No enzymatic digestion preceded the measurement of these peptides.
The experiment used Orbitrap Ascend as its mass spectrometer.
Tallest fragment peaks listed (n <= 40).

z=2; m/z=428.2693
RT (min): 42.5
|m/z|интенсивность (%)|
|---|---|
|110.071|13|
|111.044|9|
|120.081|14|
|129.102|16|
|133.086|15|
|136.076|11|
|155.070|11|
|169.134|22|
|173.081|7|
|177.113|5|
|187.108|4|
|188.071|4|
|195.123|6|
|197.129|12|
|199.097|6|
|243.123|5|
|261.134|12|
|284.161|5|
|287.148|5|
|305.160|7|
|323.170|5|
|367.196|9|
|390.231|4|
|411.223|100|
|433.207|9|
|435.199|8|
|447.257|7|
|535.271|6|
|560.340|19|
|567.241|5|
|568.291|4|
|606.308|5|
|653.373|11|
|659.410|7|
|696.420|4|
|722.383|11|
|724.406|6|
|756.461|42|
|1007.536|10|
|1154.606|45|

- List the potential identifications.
  VPVLSAKAA (99%)

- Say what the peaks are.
  756.461 -> y_8, 169.134 -> a_2, 560.340 -> y_6, 197.129 -> b_2, 447.257 -> y_5, 659.410 -> y_7

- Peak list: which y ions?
  y5, y6, y7 and y8.

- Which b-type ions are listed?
  b2.